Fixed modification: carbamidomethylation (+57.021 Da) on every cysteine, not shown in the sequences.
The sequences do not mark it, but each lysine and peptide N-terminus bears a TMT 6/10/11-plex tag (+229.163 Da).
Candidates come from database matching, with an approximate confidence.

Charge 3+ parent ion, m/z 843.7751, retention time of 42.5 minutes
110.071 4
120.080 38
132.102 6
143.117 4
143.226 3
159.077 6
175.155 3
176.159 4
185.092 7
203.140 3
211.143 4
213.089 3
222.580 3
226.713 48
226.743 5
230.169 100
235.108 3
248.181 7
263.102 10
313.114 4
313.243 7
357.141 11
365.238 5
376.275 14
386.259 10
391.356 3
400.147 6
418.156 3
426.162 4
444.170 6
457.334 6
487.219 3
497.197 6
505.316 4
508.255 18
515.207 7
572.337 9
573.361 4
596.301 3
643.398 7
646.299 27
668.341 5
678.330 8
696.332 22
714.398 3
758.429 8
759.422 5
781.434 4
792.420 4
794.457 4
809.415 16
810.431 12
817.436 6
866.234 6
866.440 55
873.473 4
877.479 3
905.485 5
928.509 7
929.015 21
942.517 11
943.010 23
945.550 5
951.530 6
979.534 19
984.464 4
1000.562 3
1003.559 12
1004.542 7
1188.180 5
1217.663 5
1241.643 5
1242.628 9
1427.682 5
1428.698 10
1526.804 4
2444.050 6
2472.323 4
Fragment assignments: 120.080 immonium F; 132.102 y1; 203.140 y2; 230.169 whole tag; 357.141 int(PSGD); 365.238 a1; 444.170 int(PSGDS); 508.255 b2; 515.207 int(PSGDSA); 643.398 int(ADVK); 646.299 y7; 668.341 a4; 678.330 b4-H2O; 696.332 b4; 781.434 a5; 809.415 b5; 810.431 b5 isotope; 866.440 b6; 942.517 b13^2+; 943.010 b13^2+ isotope; 951.530 a7; 979.534 b7; 1003.559 y8; 1217.663 y10; 1241.643 b9; 1427.682 b11; 1526.804 b12
What it could be: {"YDSTLGIFDADVKPSGDSAL": 0.99}
Modifications: only the fixed ones | Molecular formula: C107[13C]8H179N23[15N]2O38 | Theoretical neutral mass: 2528.3052 Da | Error: -0.7 ppm | Cleavages seen: 12 of 19 | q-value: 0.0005 | Measured neutral mass: 2528.303 Da

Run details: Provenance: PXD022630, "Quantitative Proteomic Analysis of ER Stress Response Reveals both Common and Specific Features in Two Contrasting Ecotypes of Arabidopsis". organism=Arabidopsis thaliana. The sample: material: whole seedlings. Digestion protease: trypsin. Recorded with HCD fragmentation (instrument: Q Exactive).